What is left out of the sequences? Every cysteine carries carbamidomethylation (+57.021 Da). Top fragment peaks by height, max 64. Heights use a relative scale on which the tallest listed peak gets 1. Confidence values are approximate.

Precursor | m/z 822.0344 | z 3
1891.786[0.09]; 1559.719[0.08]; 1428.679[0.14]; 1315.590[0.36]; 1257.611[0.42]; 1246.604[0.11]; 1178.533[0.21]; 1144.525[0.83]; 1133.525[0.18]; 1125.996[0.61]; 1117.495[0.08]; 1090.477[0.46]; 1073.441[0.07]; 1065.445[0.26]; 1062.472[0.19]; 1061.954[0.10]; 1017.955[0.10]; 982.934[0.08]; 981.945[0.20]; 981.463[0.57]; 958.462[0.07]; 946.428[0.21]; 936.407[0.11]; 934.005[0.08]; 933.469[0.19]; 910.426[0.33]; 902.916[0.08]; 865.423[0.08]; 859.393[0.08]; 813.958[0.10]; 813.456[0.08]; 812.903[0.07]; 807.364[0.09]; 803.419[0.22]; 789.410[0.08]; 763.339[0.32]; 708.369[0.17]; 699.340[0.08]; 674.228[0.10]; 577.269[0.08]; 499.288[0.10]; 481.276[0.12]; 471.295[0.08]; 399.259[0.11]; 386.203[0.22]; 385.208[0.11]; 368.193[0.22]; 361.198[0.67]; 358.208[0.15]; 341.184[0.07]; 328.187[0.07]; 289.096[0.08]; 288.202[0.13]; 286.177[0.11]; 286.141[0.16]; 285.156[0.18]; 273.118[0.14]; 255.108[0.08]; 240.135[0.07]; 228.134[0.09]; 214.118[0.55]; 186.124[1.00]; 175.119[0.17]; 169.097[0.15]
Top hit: NVAGCASSSAMLHIEETETDWR
Est. probability: 0.99
Formula: C101H158N30O38S2
Calculated monoisotopic mass: 2463.0795 Da
Precursor error: +0.8 ppm
Share of listed intensity explained: 46%
Bonds covered: 17 of 21
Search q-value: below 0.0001
Measured neutral mass: 2463.081 Da
Stretches of unproven order: N1-V2, S9-A10, T17-E18, T19-D20
Assigned peaks: a2 (186.124), y2 (361.198), y20 2+ (1125.996), b2 (214.118), y19 2+ (1090.477), y10 (1315.590), y8 (1065.445), y16 2+ (946.428), y9 (1178.533), y17 2+ (981.945), b3 (285.156), y1 (175.119), y11 (1428.679), y7 (936.407), y18 2+ (1061.954), y6 (807.364), int(VAG) (228.134), int(AGC) (289.096), y4 (577.269), y15 2+ (902.916), y12 (1559.719), y14 2+ (859.393)

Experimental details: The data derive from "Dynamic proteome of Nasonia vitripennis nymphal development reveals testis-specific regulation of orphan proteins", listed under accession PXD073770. The material is from Nasonia vitripennis. Proteolysis: trypsin. MS used: Q Exactive HF.